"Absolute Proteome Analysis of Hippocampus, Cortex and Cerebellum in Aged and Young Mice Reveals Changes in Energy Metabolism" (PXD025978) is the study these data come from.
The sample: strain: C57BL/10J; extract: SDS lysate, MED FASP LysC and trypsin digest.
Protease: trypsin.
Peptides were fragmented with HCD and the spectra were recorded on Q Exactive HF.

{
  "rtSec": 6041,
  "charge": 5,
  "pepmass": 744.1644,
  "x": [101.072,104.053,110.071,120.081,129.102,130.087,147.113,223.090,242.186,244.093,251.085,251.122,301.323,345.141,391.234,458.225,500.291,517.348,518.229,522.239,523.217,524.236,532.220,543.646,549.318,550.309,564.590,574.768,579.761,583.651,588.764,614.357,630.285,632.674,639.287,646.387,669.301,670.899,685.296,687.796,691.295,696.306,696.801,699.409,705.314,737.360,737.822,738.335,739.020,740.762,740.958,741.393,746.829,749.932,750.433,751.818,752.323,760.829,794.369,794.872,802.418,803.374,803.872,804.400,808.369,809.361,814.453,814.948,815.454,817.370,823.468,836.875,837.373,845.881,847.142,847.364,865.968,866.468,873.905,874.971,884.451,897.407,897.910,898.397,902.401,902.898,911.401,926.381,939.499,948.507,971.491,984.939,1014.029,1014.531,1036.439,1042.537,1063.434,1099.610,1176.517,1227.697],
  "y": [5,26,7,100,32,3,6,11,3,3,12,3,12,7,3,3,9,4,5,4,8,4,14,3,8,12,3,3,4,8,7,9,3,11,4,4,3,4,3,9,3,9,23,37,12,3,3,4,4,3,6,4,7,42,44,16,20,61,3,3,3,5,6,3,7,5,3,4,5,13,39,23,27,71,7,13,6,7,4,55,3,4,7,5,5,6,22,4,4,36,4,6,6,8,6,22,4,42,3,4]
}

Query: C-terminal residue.
Lysine, K.

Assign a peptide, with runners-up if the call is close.
EGSSHNWQHITDQIGMFCFTGLKPEQVERLTK, 99%

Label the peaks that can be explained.
imm Q at 101.072, imm M at 104.053, imm H at 110.071, imm F at 120.081, y1-H2O at 129.102, y1-NH3 at 130.087, y1 at 147.113, int FC-CO at 223.090, int LK at 242.186, int DQ at 244.093, int FC at 251.085, int TDQ at 345.141, int ITDQ at 458.225, y13+++ at 500.291, y4 at 517.348, b9-H2O++ at 523.217, b9++ at 532.220, y14+++ at 549.318, y9++ at 550.309, b10-H2O++ at 579.761, y15+++ at 583.651, b10++ at 588.764, y10++ at 614.357, b11-H2O++ at 630.285, y16+++ at 632.674, b11++ at 639.287, y5 at 646.387, y11++ at 670.899, b12-H2O++ at 687.796, b18+++ at 691.295, b12++ at 696.801, y12++ at 699.409, parent-NH3^5 at 740.762, parent-NH3^5 isotope at 740.958, y13++ at 749.932, y13++ isotope at 750.433, b13-H2O++ at 751.818, b13-NH3++ at 752.323, b13++ at 760.829, b14-H2O++ at 808.369, y14-NH3++ at 814.948, y14-NH3++ isotope at 815.454, b14++ at 817.370, y14++ at 823.468, b15-H2O++ at 836.875, b15-NH3++ at 837.373, b15++ at 845.881, y15-H2O++ at 865.968, y15-H2O++ isotope at 866.468, y15++ at 874.971, b16-H2O++ at 902.401, b16-NH3++ at 902.898, b16++ at 911.401, b8 at 926.381, y16-H2O++ at 939.499, y16++ at 948.507, b17++ at 984.939, y17++ at 1014.029, y17++ isotope at 1014.531, b18++ at 1036.439, y18++ at 1042.537, b9 at 1063.434, y9 at 1099.610, b10 at 1176.517, y10 at 1227.697